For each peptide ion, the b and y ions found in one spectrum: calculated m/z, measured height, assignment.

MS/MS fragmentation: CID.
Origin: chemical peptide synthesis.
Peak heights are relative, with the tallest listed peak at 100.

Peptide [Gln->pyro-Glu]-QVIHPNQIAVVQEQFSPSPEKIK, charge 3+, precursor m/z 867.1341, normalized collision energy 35
(351.213, 1.0) y6++
(388.292, 3.0) y3+
(400.706, 1.0) b7++
(443.256, 4.0) y8++
(457.248, 7.0) b8++
(461.251, 13.0) b4+
(492.767, 8.0) b9++
(517.334, 2.0) y4+
(542.301, 4.0) b10++
(558.303, 1.0) b5+
(580.819, 2.0) y10++
(591.835, 3.0) b11++
(614.387, 9.0) y5+
(645.340, 3.0) y11++
(655.864, 1.0) b12++
(672.346, 2.0) b6+
(701.419, 6.0) y6+
(709.370, 4.0) y12++
(720.386, 8.0) b13++
(758.904, 4.0) y13++
(798.472, 33.0) y7+
(800.405, 13.0) b7+
(808.438, 3.0) y14++
(843.957, 4.0) y15++
(857.949, 9.0) b15++
(885.504, 24.0) y8+
(900.499, 2.0) y16++
(901.465, 1.0) b16++
(913.489, 12.0) b8+
(964.528, 2.0) y17++
(984.526, 22.0) b9+
(1021.549, 6.0) y18++
(1032.572, 19.0) y9+
(1070.076, 100.0) y19++
(1083.595, 39.0) b10+
(1138.605, 4.0) y20++
(1160.631, 6.0) y10+
(1182.663, 26.0) b11+
(1227.145, 34.0) b22++
(1289.674, 9.0) y11+
(1310.722, 8.0) b12+
(1417.732, 5.0) y12+
(1439.764, 5.0) b13+
(1516.801, 2.0) y13+
(1567.823, 2.0) b14+
(1714.891, 1.0) b15+
(1801.923, 1.0) b16+

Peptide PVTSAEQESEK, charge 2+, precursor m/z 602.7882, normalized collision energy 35
(197.128, 12.0) b2+
(298.176, 8.0) b3+
(363.187, 6.0) y3+
(385.208, 2.0) b4+
(456.245, 5.0) b5+
(492.230, 5.0) y4+
(504.728, 3.0) y9++
(554.262, 2.0) y10++
(585.288, 12.0) b6+
(620.289, 7.0) y5+
(713.346, 3.0) b7+
(749.331, 16.0) y6+
(820.368, 13.0) y7+
(842.389, 4.0) b8+
(907.400, 26.0) y8+
(929.421, 2.0) b9+
(1008.448, 100.0) y9+
(1058.464, 2.0) b10+
(1107.516, 5.0) y10+

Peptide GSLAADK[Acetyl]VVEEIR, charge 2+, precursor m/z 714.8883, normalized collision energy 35
(258.145, 3.0) b3+
(288.203, 23.0) y2+
(329.182, 8.0) b4+
(400.219, 7.0) b5+
(417.246, 46.0) y3+
(515.246, 6.0) b6+
(546.288, 100.0) y4+
(550.801, 3.0) y9++
(586.320, 12.0) y10++
(627.832, 4.0) b12++
(642.862, 9.0) y11++
(645.357, 60.0) y5+
(685.352, 17.0) b7+
(686.378, 5.0) y12++
(744.425, 34.0) y6+
(784.420, 29.0) b8+
(883.488, 51.0) b9+
(914.531, 24.0) y7+
(1012.531, 37.0) b10+
(1029.557, 45.0) y8+
(1100.595, 44.0) y9+
(1141.573, 27.0) b11+
(1171.632, 12.0) y10+
(1254.658, 71.0) b12+

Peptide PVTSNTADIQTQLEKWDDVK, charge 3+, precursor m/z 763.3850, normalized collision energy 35
(246.181, 10.0) y2+
(298.176, 4.0) b3+
(361.208, 4.0) y3+
(385.208, 2.0) b4+
(395.708, 4.0) y6++
(476.235, 2.0) y4+
(499.251, 2.0) b5+
(516.772, 2.0) y8++
(600.299, 2.0) b6+
(631.325, 3.0) y10++
(662.314, 3.0) y5+
(671.336, 4.0) b7+
(695.354, 3.0) y11++
(751.896, 22.0) y12++
(786.363, 5.0) b8+
(790.409, 4.0) y6+
(809.410, 4.0) y13++
(813.920, 2.0) b15++
(844.928, 6.0) y14++
(895.452, 10.0) y15++
(899.447, 6.0) b9+
(906.960, 1.0) b16++
(919.452, 3.0) y7+
(952.473, 20.0) y16++
(964.473, 8.0) b17++
(995.989, 11.0) y17++
(1021.987, 51.0) b18++
(1027.505, 3.0) b10+
(1032.536, 4.0) y8+
(1046.513, 100.0) y18++
(1071.521, 3.0) b19++
(1096.047, 7.0) y19++
(1261.642, 2.0) y10+

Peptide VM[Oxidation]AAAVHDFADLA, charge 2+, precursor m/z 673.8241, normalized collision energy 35
(203.139, 2.0) y2+
(247.111, 5.0) b2+
(318.148, 4.0) b3+
(389.185, 4.0) b4+
(444.217, 3.0) y8++
(460.222, 3.0) b5+
(479.735, 2.0) y9++
(515.245, 4.0) b10++
(536.271, 3.0) y5+
(550.772, 2.0) y11++
(559.291, 5.0) b6+
(572.758, 100.0) b11++
(624.290, 1.0) y12++
(629.300, 74.0) b12++
(651.298, 6.0) y6+
(696.350, 3.0) b7+
(788.357, 7.0) y7+
(811.377, 3.0) b8+
(887.426, 5.0) y8+
(958.445, 14.0) b9+
(1029.482, 18.0) b10+
(1100.537, 12.0) y11+
(1144.509, 25.0) b11+

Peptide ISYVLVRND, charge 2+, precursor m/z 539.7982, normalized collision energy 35
(201.123, 11.0) b2+
(248.088, 13.0) y2+
(364.187, 13.0) b3+
(404.189, 55.0) y3+
(416.258, 6.0) b7++
(439.740, 30.0) y7++
(463.255, 39.0) b4+
(473.279, 35.0) b8++
(483.256, 6.0) y8++
(503.257, 82.0) y4+
(576.339, 28.0) b5+
(616.341, 100.0) y5+
(675.408, 24.0) b6+
(715.410, 41.0) y6+
(831.509, 45.0) b7+
(878.473, 47.0) y7+
(945.552, 3.0) b8+
(965.505, 10.0) y8+

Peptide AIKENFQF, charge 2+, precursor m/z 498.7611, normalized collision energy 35
(166.086, 40.0) y1+
(185.128, 27.0) b2+
(294.145, 17.0) y2+
(313.223, 5.0) b3+
(352.192, 8.0) b6++
(406.701, 1.0) y6++
(416.222, 99.0) b7++
(441.213, 13.0) y3+
(442.266, 9.0) b4+
(463.243, 5.0) y7++
(555.256, 4.0) y4+
(556.309, 18.0) b5+
(684.299, 14.0) y5+
(703.377, 35.0) b6+
(812.394, 90.0) y6+
(831.436, 100.0) b7+

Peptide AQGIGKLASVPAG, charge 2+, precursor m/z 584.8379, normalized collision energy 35
(200.103, 2.0) b2+
(244.129, 52.0) y3+
(257.124, 2.0) b3+
(343.198, 5.0) y4+
(370.208, 3.0) b4+
(430.230, 3.0) y5+
(463.277, 2.0) b10++
(485.290, 2.0) y11++
(501.267, 1.0) y6+
(511.803, 4.0) b11++
(547.322, 13.0) b12++
(549.319, 3.0) y12++
(555.325, 2.0) b6+
(614.351, 1.0) y7+
(668.409, 2.0) b7+
(739.446, 13.0) b8+
(742.446, 1.0) y8+
(799.467, 11.0) y9+
(826.478, 6.0) b9+
(912.551, 1.0) y10+
(925.547, 100.0) b10+
(969.573, 11.0) y11+

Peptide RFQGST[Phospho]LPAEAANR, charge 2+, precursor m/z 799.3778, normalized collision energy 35
(289.162, 3.0) y2+
(304.177, 5.0) b2+
(360.199, 1.0) y3+
(431.236, 31.0) y4+
(432.235, 12.0) b3+
(489.257, 7.0) b4+
(560.279, 7.0) y5+
(576.289, 3.0) b5+
(583.764, 2.0) y11++
(631.316, 3.0) y6+
(655.300, 3.0) b12++
(712.322, 2.0) b13++
(721.327, 3.0) y13++
(728.369, 96.0) y7+
(757.303, 15.0) b6+
(841.453, 100.0) y8+
(870.387, 16.0) b7+
(1022.467, 3.0) y9+
(1038.477, 3.0) b9+
(1109.499, 3.0) y10+
(1166.520, 3.0) y11+
(1167.519, 18.0) b10+
(1238.557, 4.0) b11+
(1309.594, 2.0) b12+
(1423.637, 3.0) b13+
(1441.647, 2.0) y13+

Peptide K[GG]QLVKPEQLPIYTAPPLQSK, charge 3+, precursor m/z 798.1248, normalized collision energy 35
(371.204, 3.0) b2+
(469.277, 2.0) b7++
(475.287, 2.0) y4+
(484.288, 4.0) b3+
(502.774, 1.0) y9++
(533.306, 1.0) b8++
(572.340, 4.0) y5+
(583.356, 14.0) b4+
(589.848, 20.0) b9++
(607.843, 20.0) y11++
(638.375, 11.0) b10++
(664.385, 4.0) y12++
(669.393, 100.0) y6+
(694.917, 16.0) b11++
(711.451, 4.0) b5+
(740.430, 21.0) y7+
(776.448, 13.0) b12++
(808.504, 3.0) b6+
(826.972, 10.0) b13++
(841.478, 30.0) y8+
(862.491, 47.0) b14++
(905.509, 5.0) y16++
(911.017, 2.0) b15++
(937.547, 2.0) b7+
(955.043, 2.0) y17++
(1004.541, 26.0) y9+
(1011.585, 4.0) y18++
(1016.086, 2.0) b17++
(1065.605, 3.0) b8+
(1075.615, 1.0) y19++
(1080.115, 3.0) b18++
(1117.625, 4.0) y10+
(1123.631, 3.0) b19++
(1178.689, 29.0) b9+
(1214.678, 25.0) y11+

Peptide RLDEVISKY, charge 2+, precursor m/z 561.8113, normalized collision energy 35
(182.081, 4.0) y1+
(310.176, 10.0) y2+
(385.219, 13.0) b3+
(397.208, 15.0) y3+
(407.227, 3.0) b7++
(471.274, 7.0) b8++
(510.292, 5.0) y4+
(514.262, 10.0) b4+
(609.361, 4.0) y5+
(613.330, 24.0) b5+
(726.414, 100.0) b6+
(738.403, 6.0) y6+
(813.446, 63.0) b7+
(941.541, 15.0) b8+

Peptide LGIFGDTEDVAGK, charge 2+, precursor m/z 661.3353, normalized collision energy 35
(204.134, 3.0) y2+
(275.171, 9.0) y3+
(284.197, 14.0) b3+
(374.240, 7.0) y4+
(431.265, 8.0) b4+
(488.287, 4.0) b5+
(489.267, 8.0) y5+
(519.741, 17.0) y10++
(576.283, 30.0) y11++
(603.314, 7.0) b6+
(604.793, 5.0) y12++
(618.309, 8.0) y6+
(704.361, 2.0) b7+
(719.357, 18.0) y7+
(833.404, 2.0) b8+
(834.384, 23.0) y8+
(891.405, 100.0) y9+
(948.431, 7.0) b9+
(1038.474, 85.0) y10+
(1047.499, 8.0) b10+
(1118.536, 9.0) b11+
(1151.558, 2.0) y11+
(1175.558, 1.0) b12+
(1208.579, 4.0) y12+